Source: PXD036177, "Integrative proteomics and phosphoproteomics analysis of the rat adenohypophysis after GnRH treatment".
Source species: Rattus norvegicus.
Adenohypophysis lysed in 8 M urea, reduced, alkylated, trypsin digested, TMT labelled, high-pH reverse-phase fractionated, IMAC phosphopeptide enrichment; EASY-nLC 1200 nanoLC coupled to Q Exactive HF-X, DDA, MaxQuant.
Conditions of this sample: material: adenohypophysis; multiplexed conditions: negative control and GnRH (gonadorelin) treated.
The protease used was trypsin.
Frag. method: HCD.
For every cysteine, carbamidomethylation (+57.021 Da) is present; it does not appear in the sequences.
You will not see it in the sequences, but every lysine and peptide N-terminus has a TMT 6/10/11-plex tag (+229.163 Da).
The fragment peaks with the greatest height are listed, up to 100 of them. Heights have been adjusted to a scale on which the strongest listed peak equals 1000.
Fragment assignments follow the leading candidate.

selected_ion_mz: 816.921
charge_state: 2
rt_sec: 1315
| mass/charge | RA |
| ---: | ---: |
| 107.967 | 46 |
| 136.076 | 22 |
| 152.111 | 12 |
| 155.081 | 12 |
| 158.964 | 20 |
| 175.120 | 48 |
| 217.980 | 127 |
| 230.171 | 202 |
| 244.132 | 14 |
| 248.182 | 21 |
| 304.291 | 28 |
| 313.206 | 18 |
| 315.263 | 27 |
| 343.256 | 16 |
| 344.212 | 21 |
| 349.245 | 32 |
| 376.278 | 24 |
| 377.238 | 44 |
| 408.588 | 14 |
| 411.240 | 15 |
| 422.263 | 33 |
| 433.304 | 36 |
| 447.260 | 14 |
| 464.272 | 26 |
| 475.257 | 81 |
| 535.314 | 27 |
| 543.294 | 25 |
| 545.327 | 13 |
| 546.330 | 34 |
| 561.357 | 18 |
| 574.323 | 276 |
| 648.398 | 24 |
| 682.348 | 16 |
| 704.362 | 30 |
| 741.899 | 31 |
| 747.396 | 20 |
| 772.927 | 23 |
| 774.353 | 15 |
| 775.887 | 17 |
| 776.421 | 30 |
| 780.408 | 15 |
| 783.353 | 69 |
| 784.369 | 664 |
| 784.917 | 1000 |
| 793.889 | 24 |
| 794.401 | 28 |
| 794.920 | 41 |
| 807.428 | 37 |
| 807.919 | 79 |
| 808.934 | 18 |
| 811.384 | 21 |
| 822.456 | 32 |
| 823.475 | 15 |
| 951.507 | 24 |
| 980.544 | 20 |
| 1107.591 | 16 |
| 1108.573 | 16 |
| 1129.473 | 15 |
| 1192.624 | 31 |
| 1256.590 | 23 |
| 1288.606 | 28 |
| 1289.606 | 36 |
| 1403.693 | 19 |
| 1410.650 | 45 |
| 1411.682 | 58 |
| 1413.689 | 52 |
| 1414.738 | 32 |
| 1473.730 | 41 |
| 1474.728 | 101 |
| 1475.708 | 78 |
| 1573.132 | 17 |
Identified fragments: 376.278 -> y1, 433.304 -> y2, 561.357 -> y3, 648.398 -> y4, 822.456 -> y6, 951.507 -> y7, 1256.590 -> y10, 377.238 -> b1, 464.272 -> b2, 535.314 -> b3, 682.348 -> b4, 811.384 -> b5, 747.396 -> b5-64, 349.245 -> a1, 807.919 -> precursor-18^2, 230.171 -> tag ion
Peptide: FSAM[+15.9949]ESSSQGK, good, 90%
Elemental formula: C63[13C]8H115N15[15N]2O24S | Explained intensity: 15% | Bond coverage: 9 of 10 | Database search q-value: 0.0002 | Taxon: Rattus norvegicus | Residues whose order the peaks leave open: none